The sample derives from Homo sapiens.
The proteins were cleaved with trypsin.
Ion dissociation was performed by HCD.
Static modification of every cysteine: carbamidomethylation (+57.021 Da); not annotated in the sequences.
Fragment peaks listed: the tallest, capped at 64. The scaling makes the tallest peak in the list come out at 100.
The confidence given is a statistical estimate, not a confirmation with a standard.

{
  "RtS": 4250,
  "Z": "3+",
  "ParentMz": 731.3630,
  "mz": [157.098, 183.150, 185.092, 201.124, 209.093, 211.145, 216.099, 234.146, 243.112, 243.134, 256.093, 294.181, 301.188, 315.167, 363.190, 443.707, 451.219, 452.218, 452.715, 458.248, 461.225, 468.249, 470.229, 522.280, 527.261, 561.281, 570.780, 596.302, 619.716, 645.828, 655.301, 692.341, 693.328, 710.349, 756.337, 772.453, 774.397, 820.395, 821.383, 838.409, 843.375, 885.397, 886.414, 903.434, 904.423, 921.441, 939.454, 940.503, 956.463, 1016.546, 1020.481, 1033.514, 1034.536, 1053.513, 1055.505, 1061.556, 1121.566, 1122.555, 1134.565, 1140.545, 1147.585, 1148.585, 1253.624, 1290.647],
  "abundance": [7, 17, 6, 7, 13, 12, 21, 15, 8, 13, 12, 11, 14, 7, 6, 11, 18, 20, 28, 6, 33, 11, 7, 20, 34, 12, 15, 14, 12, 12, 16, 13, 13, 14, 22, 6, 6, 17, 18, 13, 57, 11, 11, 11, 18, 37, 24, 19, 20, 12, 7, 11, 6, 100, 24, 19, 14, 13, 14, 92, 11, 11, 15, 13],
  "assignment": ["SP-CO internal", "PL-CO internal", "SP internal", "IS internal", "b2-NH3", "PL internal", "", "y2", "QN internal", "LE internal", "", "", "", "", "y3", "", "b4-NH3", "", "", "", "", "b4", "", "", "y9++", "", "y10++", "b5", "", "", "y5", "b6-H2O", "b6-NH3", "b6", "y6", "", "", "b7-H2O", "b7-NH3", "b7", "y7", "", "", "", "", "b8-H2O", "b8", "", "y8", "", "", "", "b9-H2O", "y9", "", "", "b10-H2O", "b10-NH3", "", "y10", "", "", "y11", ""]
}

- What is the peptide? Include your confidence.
  1. QPLEQNQTISPLSTYEESK (prob. 99%)

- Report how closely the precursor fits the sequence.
  Theory gives m/z 731.3621; the error is then +1.2 ppm.

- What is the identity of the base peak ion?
  m/z 1053.513 is due to y9, that is, the last 9 residues (PLSTYEESK), charge 1+.

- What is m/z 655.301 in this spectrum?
  That peak, m/z 655.301, is y5: the last 5 residues (YEESK), charge 1+.